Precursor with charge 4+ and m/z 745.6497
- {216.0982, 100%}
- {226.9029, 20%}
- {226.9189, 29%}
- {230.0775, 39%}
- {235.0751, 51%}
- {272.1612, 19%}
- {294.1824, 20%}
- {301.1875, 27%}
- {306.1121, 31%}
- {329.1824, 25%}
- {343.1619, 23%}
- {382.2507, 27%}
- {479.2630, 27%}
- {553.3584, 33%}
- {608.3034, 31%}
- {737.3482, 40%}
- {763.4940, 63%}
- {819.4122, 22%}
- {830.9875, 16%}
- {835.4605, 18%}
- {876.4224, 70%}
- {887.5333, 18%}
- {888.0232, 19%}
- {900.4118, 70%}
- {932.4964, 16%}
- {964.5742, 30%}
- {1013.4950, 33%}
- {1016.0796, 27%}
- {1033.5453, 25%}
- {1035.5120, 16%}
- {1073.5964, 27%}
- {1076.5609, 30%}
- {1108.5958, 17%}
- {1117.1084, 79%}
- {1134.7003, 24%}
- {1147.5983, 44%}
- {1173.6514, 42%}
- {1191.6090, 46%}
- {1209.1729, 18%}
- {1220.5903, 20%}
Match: SGAIM(+15.99)ANLSDTEIQREIGISNPLHRLK
Confidence in the match: 90%
Next best: -
Chemical formula: C126H215N39O42S
Mass error: +3.0 ppm
Bond coverage: 8 of 26
Measured neutral mass: 2978.570 Da
Peak annotations:
553.3584,y4
763.4940,y6
382.2507,y6(2+)
964.5742,y8
830.9875,y14(2+)
887.5333,y15(2+)
835.4605,y22(3+)
216.0982,b3
329.1824,b4
1013.4950,b11-64
301.1875,a4

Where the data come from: The digest was prepared with trypsin. Note that the data were acquired on Orbitrap Exploris 480 with HCD fragmentation.